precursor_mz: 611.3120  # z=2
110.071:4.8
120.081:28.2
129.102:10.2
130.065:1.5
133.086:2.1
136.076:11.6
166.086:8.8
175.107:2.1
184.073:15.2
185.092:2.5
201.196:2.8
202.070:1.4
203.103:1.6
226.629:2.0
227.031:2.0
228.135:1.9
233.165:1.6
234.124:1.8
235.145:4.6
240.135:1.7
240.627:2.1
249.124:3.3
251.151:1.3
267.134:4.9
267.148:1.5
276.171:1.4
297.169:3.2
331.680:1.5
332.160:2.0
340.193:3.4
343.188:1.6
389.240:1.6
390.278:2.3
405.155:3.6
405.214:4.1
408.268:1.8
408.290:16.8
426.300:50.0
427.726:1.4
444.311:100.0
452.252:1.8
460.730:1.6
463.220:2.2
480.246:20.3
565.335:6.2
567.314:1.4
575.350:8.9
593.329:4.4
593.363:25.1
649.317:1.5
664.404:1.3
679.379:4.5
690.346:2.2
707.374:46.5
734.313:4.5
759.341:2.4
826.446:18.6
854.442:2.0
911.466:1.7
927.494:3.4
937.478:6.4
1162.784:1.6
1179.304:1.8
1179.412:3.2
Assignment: RWHINFTTF, 0.99
Elemental formula: C59H80N16O13
Share of listed intensity explained: 35%
Bonds covered: 7 of 8
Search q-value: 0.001
Species: Homo sapiens
Neutral mass: 1220.609 Da
Fragment ions: y(1) at 166.086, y(2) at 267.134, b(2) at 343.188, b(3) at 480.246, b(4) at 593.329, b(4) 2+ at 297.169, b(5) at 707.374, b(6) at 854.442, b(6) 2+ at 427.726, y(2)-H2O at 249.124, b(3)-NH3 at 463.220, b(5)-NH3 at 690.346, b(7)-H2O at 937.478, a(3) at 452.252, a(4) at 565.335, a(5) at 679.379, a(6) at 826.446, Imm-H at 110.071, Imm-F at 120.081

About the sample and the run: The specimen is from Homo sapiens. Conditions of this sample: material: lung tumor tissue; clinical group: non-small cell lung carcinoma; extract: MHC class I immunoprecipitation (W6/32), eluted peptides. Protease: none. Data were collected on orbitrap.